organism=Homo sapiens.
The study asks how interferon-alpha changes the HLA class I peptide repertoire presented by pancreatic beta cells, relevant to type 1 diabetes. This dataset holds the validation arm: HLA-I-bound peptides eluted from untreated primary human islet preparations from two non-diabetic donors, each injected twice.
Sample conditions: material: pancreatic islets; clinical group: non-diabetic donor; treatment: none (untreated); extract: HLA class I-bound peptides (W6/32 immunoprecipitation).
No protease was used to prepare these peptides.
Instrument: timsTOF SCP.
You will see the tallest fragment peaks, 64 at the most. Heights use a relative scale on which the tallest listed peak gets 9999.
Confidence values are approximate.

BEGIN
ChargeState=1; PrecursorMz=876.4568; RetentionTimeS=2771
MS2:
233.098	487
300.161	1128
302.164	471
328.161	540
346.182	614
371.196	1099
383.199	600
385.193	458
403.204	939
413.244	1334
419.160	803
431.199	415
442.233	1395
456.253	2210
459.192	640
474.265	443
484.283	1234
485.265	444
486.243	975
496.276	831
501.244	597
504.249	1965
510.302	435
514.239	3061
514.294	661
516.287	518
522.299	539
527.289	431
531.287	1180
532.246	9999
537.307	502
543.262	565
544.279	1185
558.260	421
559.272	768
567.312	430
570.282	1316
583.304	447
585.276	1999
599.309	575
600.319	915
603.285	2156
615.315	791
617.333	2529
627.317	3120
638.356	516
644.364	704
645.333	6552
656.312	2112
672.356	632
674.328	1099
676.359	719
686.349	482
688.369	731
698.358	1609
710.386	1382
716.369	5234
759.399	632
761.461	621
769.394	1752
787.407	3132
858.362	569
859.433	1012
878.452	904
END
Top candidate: TMIGEIAAA
Match probability: 0.99
Monoisotopic mass: 875.4423 Da; Share of listed intensity explained: 61%; Bonds covered: 7 of 8; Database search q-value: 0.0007; Taxon: Homo sapiens; Neutral mass: 875.450 Da
Peak assignments:
b2	233.098
int. IGE	300.161
b3	346.182
int. GEIA	371.196
b4-H2O	385.193
b4	403.204
int. IGEI	413.244
int. MIGE	431.199
y5-H2O	456.253
y5	474.265
a5	504.249
b5-H2O	514.239
y6	531.287
b5	532.246
a6	617.333
b6-H2O	627.317
y7	644.364
b6	645.333
a7	688.369
b7-H2O	698.358
b7	716.369
b8-H2O	769.394
b8	787.407
p-NH3	859.433